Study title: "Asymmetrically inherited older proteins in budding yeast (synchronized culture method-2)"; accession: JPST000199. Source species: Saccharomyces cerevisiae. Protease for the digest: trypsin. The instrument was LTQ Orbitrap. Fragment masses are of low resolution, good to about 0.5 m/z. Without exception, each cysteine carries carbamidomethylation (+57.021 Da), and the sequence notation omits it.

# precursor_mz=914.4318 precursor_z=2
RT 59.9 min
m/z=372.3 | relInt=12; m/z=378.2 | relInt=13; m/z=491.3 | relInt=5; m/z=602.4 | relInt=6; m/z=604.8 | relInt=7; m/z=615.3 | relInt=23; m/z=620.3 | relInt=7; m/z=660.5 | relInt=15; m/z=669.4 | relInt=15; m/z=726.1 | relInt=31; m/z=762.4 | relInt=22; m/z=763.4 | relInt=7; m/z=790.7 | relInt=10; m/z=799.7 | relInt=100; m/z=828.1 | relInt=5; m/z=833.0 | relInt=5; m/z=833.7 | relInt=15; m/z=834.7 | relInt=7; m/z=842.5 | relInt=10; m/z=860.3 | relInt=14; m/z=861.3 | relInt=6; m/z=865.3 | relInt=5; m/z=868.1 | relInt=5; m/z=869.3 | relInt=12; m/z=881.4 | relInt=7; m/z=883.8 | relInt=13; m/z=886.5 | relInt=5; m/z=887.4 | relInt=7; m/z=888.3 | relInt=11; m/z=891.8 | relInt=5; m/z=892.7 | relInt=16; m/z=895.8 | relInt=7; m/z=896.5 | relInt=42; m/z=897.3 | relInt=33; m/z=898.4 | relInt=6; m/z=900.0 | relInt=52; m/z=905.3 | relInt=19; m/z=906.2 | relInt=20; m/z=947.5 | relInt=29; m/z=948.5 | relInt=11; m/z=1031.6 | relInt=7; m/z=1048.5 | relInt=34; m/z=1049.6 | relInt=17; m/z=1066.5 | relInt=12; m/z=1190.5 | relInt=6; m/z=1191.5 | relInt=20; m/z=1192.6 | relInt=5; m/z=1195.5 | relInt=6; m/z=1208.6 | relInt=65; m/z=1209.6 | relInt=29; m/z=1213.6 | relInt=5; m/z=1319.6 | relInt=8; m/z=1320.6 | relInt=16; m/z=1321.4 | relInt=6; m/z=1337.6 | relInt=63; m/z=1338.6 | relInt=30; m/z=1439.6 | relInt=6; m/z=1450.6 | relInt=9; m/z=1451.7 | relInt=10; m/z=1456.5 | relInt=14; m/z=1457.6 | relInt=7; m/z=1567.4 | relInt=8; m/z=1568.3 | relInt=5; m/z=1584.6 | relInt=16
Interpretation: TEFIECTNAFNEKPK
Match probability: 99%
Elemental formula: C80H122N20O27S
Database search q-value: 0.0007
Precursor neutral mass: 1826.849 Da
Ion assignments:
- 372.3: y3
- 615.3: y5
- 762.4: y6
- 947.5: y8
- 1048.5: y9
- 1208.6: y10
- 604.8: y10²⁺
- 1337.6: y11
- 669.4: y11²⁺
- 1450.6: y12
- 726.1: y12²⁺
- 799.7: y13²⁺
- 378.2: b3
- 491.3: b4
- 620.3: b5
- 881.4: b7
- 1066.5: b9
- 1213.6: b10
- 1456.5: b12
- 1584.6: b13
- 1031.6: y9-NH3
- 1190.5: y10-H2O
- 1191.5: y10-NH3
- 1319.6: y11-H2O
- 1320.6: y11-NH3
- 602.4: b5-H2O
- 1195.5: b10-H2O
- 1439.6: b12-NH3
- 905.3: parent-H2O²⁺
- 763.4: y6 13C
- 948.5: y8 13C
- 1049.6: y9 13C
- 1192.6: y10-NH3 13C
- 1209.6: y10 13C
- 1338.6: y11 13C
- 1451.7: y12 13C
- 1457.6: b12 13C